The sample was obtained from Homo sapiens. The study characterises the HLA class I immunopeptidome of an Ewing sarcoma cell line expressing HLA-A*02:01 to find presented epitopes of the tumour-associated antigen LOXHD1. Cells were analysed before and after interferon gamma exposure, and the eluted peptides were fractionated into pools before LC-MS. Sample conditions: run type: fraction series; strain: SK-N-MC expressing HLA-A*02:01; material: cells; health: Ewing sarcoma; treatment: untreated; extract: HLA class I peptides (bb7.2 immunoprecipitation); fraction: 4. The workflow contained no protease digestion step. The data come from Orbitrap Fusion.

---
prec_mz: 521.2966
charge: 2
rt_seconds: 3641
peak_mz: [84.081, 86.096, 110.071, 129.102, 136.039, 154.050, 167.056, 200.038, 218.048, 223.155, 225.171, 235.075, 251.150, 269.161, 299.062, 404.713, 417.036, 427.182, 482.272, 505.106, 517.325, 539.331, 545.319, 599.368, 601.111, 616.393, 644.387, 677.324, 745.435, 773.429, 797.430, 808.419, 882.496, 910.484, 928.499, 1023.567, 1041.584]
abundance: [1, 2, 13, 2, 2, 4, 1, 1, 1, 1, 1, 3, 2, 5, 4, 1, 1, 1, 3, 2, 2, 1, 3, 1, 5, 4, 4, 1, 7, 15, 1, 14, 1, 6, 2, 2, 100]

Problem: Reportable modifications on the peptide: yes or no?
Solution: No reportable modification.

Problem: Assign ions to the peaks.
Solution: 1041.584 is prec | 773.429 is b7 | 110.071 is Imm-H | 745.435 is a7 | 910.484 is b8 | 269.161 is y2 | 616.393 is a6 | 644.387 is b6 | 545.319 is b5 | 86.096 is Imm-L/I | 517.325 is a5 | 251.150 is y2-H2O | 882.496 is a8

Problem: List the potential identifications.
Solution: RLFGAVEHL (prob. 99%)

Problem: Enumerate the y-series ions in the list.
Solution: y2.

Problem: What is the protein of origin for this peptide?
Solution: Lipase maturation factor 2 (LMF2, Q9BU23), residues 438 to 446.

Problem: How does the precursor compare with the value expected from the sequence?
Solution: The expected m/z is 521.2956, making the error +1.9 ppm.

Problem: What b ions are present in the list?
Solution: b5, b6, b7 and b8.